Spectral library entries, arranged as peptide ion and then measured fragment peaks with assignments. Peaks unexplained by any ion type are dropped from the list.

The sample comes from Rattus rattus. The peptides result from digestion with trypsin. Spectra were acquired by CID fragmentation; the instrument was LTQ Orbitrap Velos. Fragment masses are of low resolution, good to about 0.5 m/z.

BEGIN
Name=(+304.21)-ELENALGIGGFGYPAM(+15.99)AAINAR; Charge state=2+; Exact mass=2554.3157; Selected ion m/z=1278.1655
                mz  RelativeIntensity                ion
========================================================
            434.29                 42               b(1)
            547.40                 22               b(2)
            676.46                 33               b(3)
            790.54                 57               b(4)
            861.56                 75               b(5)
            862.60                 32       b(5) isotope
            930.57                 46               y(9)
            931.62                 19       y(9) isotope
            974.65                 89               b(6)
            975.61                 30       b(6) isotope
           1031.68                100               b(7)
           1032.65                 42       b(7) isotope
           1116.73                 17               a(8)
           1144.72                 90               b(8)
           1145.75                 39       b(8) isotope
           1150.62                 27              y(11)
           1151.65                 13      y(11) isotope
           1201.76                 21               b(9)
           1354.67                 12              y(13)
           1405.71                 37              b(11)
           1406.83                 23      b(11) isotope
           1411.67                 87              y(14)
           1412.68                 49      y(14) isotope
           1462.79                 19              b(12)
           1581.77                 56              y(16)
           1582.80                 48      y(16) isotope
           1597.88                 21              a(13)
           1625.78                 63              b(13)
           1626.83                 47      b(13) isotope
           1694.84                 18              y(17)
           1695.87                 20      y(17) isotope
END
ID confidence: strong, 95%

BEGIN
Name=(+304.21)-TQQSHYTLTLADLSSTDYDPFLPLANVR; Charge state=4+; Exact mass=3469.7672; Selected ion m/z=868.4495
                mz  RelativeIntensity                ion
========================================================
            335.29                  6            y(6) 2+
            388.32                  7               y(3)
            459.43                  8               y(4)
            514.03                 14            y(9) 2+
            575.82                  3            b(7) 2+
            632.51                  6            b(8) 2+
            669.46                100               y(6)
            670.46                 41       y(6) isotope
            682.87                  5            b(9) 2+
            775.20                 14           b(11) 2+
            782.56                 12               y(7)
            783.55                  6       y(7) isotope
            832.70                 27           b(12) 2+
            888.94                 11           b(13) 2+
            923.54                  5       b(14)-H2O 2+
            929.66                  4               y(8)
            932.81                 19           b(14) 2+
            976.29                  4           b(15) 2+
           1026.68                 40               y(9)
           1027.67                 29       y(9) isotope
           1084.29                 17           b(17) 2+
           1141.63                 18              y(10)
           1142.74                 10      y(10) isotope
           1223.41                 46           b(19) 2+
           1304.70                  4              y(11)
           1305.64                  3      y(11) isotope
           1345.49                 22           b(21) 2+
           1402.02                 23           b(22) 2+
END
ID confidence: very strong, 99%